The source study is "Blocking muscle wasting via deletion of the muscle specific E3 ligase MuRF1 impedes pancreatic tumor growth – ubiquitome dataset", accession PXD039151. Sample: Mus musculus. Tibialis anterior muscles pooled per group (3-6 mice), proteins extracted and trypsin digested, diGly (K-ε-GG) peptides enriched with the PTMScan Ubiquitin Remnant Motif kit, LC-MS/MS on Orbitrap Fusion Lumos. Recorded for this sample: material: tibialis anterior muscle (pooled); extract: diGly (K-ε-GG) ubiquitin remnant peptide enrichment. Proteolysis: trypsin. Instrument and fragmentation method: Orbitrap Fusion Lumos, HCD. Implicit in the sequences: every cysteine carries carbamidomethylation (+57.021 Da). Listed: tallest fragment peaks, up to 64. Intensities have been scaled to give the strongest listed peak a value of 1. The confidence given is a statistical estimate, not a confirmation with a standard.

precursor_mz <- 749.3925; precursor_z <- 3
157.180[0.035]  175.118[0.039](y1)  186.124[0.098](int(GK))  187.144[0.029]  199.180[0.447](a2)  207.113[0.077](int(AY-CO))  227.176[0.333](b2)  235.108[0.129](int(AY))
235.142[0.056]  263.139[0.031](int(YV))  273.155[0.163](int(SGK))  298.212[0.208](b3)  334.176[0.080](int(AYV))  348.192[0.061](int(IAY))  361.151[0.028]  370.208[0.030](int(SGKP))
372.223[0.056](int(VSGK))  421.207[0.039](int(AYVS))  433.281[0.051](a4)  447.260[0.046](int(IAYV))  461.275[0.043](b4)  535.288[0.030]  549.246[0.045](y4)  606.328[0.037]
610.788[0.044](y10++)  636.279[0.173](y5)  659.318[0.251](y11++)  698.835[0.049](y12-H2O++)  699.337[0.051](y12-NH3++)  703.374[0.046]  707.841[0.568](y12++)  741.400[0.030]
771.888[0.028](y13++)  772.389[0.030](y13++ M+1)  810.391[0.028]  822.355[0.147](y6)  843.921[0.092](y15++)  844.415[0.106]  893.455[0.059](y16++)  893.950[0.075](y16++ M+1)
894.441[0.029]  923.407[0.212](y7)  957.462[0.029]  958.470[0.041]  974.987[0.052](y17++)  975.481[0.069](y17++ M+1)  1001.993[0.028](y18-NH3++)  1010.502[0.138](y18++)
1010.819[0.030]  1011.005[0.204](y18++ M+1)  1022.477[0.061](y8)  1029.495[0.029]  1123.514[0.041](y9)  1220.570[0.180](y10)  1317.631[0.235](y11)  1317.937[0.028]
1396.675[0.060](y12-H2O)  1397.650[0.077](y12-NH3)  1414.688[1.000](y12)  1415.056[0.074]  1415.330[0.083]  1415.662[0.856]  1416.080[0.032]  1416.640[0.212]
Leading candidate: IIAYVSGKPPPTVTWSMNER - confident
Mods: none; Elemental formula: C102H160N26O29S; Calculated mass: 2245.1565 Da; Mass error: -0.4 ppm; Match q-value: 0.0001; Source protein: Titin (Ttn, A2ASS6); Protein's organism: Mus musculus; Order not shown by the fragments: S6-G7, M17-E19